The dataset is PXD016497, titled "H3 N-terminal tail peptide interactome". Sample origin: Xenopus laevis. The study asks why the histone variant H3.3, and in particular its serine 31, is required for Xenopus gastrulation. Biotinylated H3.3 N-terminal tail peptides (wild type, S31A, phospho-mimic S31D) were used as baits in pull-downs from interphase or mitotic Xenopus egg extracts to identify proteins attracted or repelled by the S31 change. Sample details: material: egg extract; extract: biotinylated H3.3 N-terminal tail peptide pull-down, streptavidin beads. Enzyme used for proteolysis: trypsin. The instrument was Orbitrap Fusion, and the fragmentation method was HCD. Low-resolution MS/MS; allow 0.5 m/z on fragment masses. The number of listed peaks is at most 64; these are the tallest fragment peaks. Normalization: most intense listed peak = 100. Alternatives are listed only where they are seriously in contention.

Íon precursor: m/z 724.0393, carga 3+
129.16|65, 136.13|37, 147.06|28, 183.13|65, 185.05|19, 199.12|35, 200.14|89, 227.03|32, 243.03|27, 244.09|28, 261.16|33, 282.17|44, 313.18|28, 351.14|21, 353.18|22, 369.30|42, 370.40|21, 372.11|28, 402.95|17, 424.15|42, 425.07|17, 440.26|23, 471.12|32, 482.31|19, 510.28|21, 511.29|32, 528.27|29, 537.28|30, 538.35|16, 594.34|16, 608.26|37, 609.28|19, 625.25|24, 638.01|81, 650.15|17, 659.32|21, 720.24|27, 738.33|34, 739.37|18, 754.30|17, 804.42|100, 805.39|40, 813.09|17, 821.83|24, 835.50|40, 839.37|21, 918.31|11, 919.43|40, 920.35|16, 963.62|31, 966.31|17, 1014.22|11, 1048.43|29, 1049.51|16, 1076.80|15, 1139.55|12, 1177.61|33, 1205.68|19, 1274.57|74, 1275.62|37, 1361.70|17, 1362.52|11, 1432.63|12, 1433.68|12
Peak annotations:
136.13	immonium Y
147.06	y1
200.14	b2
243.03	y2-18
244.09	y2-17
261.16	y2
313.18	b7^2
402.95	y7^2
424.15	y3
510.28	b6-18
528.27	b6
537.28	y4
608.26	y5
609.28	y5+i
625.25	b7
638.01	y11^2
738.33	b8
739.37	b8+i
804.42	y7
805.39	y7+i
813.09	y15-18^2
821.83	y15^2
919.43	y8
920.35	y8+i
1048.43	y9
1049.51	y9+i
1177.61	y10
1274.57	y11
1275.62	y11+i
1361.70	y12
1362.52	y12+i
1432.63	y13
1433.68	y13+i
Ranking:
1. AQVSAAPLASPEEDPVALYNK (0.99)
Modifications: none; Chemical formula: C96H152N24O33; Matched intensity: 58%; Measured neutral mass: 2169.096 Da; Residues the ladder does not order: A1-Q2, V3-A6, P15-V16